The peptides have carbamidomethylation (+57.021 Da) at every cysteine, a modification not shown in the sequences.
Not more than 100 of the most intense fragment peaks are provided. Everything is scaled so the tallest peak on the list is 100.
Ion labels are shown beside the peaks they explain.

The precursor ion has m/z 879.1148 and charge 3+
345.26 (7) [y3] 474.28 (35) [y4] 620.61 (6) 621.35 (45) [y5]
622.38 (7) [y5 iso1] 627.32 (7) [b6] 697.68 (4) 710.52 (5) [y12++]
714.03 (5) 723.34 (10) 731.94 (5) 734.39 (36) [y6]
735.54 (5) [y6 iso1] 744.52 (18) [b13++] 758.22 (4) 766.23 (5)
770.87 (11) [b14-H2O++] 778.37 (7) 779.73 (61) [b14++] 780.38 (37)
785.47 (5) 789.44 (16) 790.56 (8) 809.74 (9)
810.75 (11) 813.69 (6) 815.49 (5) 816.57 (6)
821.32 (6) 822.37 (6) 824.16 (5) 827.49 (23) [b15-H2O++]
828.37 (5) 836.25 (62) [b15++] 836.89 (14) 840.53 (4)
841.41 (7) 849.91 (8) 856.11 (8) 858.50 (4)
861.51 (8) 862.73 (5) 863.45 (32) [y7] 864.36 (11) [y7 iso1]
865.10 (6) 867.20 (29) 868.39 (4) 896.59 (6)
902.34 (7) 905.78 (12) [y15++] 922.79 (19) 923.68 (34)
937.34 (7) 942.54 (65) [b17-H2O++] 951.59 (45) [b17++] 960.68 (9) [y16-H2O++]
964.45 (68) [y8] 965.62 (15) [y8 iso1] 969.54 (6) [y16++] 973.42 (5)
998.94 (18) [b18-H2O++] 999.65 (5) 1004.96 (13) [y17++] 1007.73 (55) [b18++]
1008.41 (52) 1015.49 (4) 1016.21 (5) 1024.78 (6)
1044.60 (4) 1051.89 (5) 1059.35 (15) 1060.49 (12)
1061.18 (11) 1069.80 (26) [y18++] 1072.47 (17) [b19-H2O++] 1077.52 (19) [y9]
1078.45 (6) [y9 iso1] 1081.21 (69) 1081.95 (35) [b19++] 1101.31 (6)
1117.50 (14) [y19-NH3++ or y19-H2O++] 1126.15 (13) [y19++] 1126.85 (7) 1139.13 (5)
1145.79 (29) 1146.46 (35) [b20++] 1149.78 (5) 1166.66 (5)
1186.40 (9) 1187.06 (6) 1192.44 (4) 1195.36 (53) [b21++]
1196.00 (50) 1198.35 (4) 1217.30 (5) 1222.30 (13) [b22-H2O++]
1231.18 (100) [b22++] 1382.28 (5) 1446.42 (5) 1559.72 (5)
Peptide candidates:
- LGDVIEAQQFDRDALTEIFEVAR - almost certain
Modifications: none; Molecular formula: C116H183N31O39; Calculated mass: 2634.3289 Da; Explained intensity: 59%; Taxon: Oryza sativa; Measured neutral mass: 2634.323 Da

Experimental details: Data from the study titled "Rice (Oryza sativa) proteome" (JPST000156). organism=Oryza sativa. Tryptic digests of cultured rice cell proteins, optionally fractionated by SCX or IEF; nanoLC-MS/MS on an LTQ Orbitrap hybrid ion trap-orbitrap. Recorded for this sample: material: undifferentiated cultured cells; extract: tryptic digest; fraction: IEF fraction 1. Proteins were proteolysed with trypsin. For these measurements the instrument was LTQ Orbitrap. Fragment tolerance: 0.5 m/z.